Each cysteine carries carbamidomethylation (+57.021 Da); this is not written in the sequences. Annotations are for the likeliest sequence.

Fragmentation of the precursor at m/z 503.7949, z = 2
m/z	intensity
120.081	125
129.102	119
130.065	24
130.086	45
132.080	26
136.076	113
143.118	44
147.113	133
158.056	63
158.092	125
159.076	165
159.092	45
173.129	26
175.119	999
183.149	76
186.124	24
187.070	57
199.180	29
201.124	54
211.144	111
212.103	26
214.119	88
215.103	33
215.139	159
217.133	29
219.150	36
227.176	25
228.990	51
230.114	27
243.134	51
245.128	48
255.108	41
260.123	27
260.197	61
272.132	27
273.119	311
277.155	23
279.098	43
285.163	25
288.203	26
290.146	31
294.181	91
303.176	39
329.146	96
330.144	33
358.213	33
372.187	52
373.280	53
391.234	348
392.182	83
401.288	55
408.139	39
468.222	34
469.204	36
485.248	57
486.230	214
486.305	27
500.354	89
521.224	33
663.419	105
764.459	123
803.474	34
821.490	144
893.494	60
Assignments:
147.11,y1 +K
260.20,y2 +L
373.28,y3 +L
764.46,y6 +DYI
893.49,y7 +E
243.13,b2 +LE
521.22,b4 +DY
129.10,y1-H2O
130.09,y1-NH3
215.14,a2
136.08,immonium Y
Putative peptide: LEDYILLK, confident
PTMs: none | Elemental formula: C48H79N9O14 | Monoisotopic mass: 1005.5746 Da | Error: +0.6 ppm | Share of listed intensity explained: 17% | Measured neutral mass: 1005.575 Da

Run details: The sample: organism: Metallosphaera javensis; material: whole cells; treatment: none (host monoculture). Enzymatic digestion was performed using trypsin. Instrument: Orbitrap Exploris 480, HCD.